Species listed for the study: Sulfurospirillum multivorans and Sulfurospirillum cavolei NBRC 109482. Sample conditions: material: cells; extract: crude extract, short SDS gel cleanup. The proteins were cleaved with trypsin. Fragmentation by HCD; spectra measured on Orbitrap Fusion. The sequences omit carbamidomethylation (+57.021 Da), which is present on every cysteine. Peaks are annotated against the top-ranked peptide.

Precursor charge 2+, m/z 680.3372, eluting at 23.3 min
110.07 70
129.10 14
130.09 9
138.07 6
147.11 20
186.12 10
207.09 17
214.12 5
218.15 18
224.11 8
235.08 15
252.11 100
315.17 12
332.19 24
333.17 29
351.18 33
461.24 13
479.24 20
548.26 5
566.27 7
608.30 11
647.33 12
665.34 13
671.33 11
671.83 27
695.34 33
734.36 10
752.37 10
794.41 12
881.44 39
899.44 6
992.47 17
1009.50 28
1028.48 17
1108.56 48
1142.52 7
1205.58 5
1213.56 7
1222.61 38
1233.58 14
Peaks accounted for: 147.11 y(1), 218.15 y(2), 332.19 y(3), 461.24 y(4), 608.30 y(5), 695.34 y(6), 794.41 y(7), 881.44 y(8), 1009.50 y(9), 1108.56 y(10), 1222.61 y(11), 252.11 b(2), 351.18 b(3), 479.24 b(4), 566.27 b(5), 665.34 b(6), 752.37 b(7), 899.44 b(8), 1028.48 b(9), 1142.52 b(10), 1213.56 b(11), 129.10 y(1)-H2O, 130.09 y(1)-NH3, 315.17 y(3)-NH3, 992.47 y(9)-NH3, 1205.58 y(11)-NH3, 235.08 b(2)-NH3, 548.26 b(5)-H2O, 647.33 b(6)-H2O, 734.36 b(7)-H2O, 224.11 a(2), 671.33 p-H2O^2, 671.83 p-NH3^2, 186.12 internal NV-CO, 214.12 internal NV, 110.07 imm H
First choice: HNVQSVSFENAK
Certainty: 99%
Elemental formula: C58H90N18O20
Theoretical neutral mass: 1358.6579 Da
Cleavages seen: 11 of 11
Measured neutral mass: 1358.660 Da
Residues whose order the peaks leave open: none